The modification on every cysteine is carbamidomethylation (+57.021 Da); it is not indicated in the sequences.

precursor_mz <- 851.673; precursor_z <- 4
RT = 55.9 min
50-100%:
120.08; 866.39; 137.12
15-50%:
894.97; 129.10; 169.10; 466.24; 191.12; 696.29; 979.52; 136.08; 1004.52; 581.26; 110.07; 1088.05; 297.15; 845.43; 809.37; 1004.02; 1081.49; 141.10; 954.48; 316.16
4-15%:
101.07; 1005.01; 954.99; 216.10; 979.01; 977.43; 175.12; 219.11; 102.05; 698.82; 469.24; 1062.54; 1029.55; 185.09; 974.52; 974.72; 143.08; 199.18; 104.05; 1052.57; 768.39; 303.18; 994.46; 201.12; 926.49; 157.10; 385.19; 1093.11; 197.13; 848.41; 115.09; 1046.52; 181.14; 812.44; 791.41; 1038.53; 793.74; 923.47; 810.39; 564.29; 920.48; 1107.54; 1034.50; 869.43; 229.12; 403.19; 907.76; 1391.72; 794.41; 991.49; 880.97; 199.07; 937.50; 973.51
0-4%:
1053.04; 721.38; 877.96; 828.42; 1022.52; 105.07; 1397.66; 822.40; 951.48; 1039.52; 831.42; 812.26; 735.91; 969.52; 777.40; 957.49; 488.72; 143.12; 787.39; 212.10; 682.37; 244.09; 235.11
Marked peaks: 175.12 = y1; 303.18 = y3; 466.24 = y4; 581.26 = y5; 696.29 = y6; 809.37 = y7; 866.39 = y8; 994.46 = y9; 1081.49 = y10; 698.82 = y13 2+; 219.11 = b2; 316.16 = b3; 869.43 = b16 2+; 954.48 = b18 2+; 1004.02 = b19 2+; 977.43 = y9-NH3; 488.72 = y9-H2O 2+; 191.12 = a2; 141.10 = int PA-CO; 169.10 = int PA; 197.13 = int VP; 201.12 = int LD-CO; 216.10 = int SQ; 229.12 = int LD; 235.11 = int FS; 297.15 = int PAQ; 469.24 = int PAQTA; 101.07 = Imm-Q; 120.08 = Imm-F; 136.08 = Imm-Y; 1004.52 = b19 2+ isotope
Match: AFPAQTASGFKQRPYSVAVPAFSQGLDDYGAR at M+1 [90%]
Modifications: none
Formula: C154H228N42O46
Matched intensity: 53%
From protein: BAR/IMD domain-containing adapter protein 2 (BAIAP2, Q9UQB8)
Residues: 477-508
Neutral mass: 3402.663 Da (M+1 peak)
Order taken from the database: A1-F2, A4-S16, V17-A18, P20-F22, G30-A31

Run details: The sample was sourced from Homo sapiens. SILAC-labelled cell lysates mixed, limited proteolysis with proteinase K followed by trypsin (double digestion) or trypsin only (single digestion); bottom-up LC-MS/MS on a Q Exactive, three technical injections per biological replicate. The sample: material: cell lysate; method: SILAC, Q Exactive; silac pair: MCF-10A vs MCF-7. Protease used: trypsin. Fragment ions were generated by HCD.